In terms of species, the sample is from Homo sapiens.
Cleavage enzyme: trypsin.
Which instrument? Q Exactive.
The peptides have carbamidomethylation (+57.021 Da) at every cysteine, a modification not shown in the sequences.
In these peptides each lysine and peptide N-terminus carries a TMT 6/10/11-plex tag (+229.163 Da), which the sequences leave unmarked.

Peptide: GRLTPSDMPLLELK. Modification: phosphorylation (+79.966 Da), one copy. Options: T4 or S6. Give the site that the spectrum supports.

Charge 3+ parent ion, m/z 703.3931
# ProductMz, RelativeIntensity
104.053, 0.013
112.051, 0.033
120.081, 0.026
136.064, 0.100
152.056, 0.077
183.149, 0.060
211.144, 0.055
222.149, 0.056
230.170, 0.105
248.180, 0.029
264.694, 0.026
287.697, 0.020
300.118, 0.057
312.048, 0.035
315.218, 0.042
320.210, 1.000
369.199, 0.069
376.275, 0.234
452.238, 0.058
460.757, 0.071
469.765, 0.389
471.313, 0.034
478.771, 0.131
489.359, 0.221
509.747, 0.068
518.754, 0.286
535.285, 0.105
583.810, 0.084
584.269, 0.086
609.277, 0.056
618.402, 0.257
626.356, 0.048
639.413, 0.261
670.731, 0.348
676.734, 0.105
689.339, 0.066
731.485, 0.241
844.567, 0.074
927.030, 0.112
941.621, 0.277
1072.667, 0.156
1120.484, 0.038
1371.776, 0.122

T4 bears the modification, and the peptide is GRLT(+79.97)PSDMPLLELK. b(4)++ at 369.199 and y(10) at 1371.776 can be explained by T4 but not by S6.

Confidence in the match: secure, 99%
Ions assigned:
imm. M: 104.053
internal-PL-CO: 183.149
internal-PL: 211.144
b(2)++: 222.149
tag ion: 230.170
internal-PSD: 300.118
b(4)-H3PO4++: 320.210
b(4)++: 369.199
y(1): 376.275
b(6)-H2O++: 452.238
b(7)-H3PO4++: 469.765
y(6)++: 471.313
y(2): 489.359
b(7)-H2O++: 509.747
b(7)++: 518.754
b(8)-H3PO4++: 535.285
b(9)-H3PO4++: 583.810
b(8)++: 584.269
y(3): 618.402
b(4)-H3PO4: 639.413
parent-H3PO4+++: 670.731
b(10)++: 689.339
y(4): 731.485
y(5): 844.567
y(6): 941.621
y(7): 1072.667
y(10): 1371.776